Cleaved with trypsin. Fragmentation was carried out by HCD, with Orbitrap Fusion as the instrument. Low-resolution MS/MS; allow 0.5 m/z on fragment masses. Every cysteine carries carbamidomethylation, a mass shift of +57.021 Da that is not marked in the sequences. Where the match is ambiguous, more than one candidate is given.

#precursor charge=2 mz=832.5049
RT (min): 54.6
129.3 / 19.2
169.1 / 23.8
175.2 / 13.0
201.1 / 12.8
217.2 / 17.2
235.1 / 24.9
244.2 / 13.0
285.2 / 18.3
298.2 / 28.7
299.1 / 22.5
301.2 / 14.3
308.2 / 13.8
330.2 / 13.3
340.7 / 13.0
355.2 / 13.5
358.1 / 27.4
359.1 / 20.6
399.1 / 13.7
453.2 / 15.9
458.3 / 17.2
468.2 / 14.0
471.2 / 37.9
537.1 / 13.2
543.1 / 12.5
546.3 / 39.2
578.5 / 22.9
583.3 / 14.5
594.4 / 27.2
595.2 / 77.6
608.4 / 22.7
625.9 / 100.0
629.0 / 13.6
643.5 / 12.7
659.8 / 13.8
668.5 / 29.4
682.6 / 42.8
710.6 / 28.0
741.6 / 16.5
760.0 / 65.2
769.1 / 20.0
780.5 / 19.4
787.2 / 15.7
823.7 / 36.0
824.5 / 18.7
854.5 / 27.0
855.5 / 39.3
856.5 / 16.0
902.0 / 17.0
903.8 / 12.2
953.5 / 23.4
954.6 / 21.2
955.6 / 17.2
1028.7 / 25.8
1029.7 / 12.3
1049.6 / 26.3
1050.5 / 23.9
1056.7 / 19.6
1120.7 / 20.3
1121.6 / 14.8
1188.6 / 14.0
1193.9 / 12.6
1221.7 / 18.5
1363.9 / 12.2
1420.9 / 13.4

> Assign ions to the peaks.
244.2 = y(2) | 301.2 = y(3) | 471.2 = y(5) | 608.4 = y(6) | 355.2 = b(3) | 468.2 = b(4) | 780.5 = b(7) | 1056.7 = b(9) | 1193.9 = b(10) | 625.9 = b(11)^2 | 1363.9 = b(12) | 682.6 = b(12)^2 | 1420.9 = b(13) | 453.2 = y(5)-H2O | 129.3 = a(1) or y(1)-H2O | 823.7 = precursor-H2O^2

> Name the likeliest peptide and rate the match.
1) RVVIALQYIHGIGPK [99%]

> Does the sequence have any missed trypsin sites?
The number of missed sites is 1: after R1.

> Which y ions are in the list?
y2, y3, y5 and y6.

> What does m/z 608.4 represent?
m/z 608.4 = y(6); the last 6 residues (HGIGPK), charge 1+.

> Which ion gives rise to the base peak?
m/z 625.9 represents b(11)^2, namely the first 11 residues (RVVIALQYIHG), charge 2+.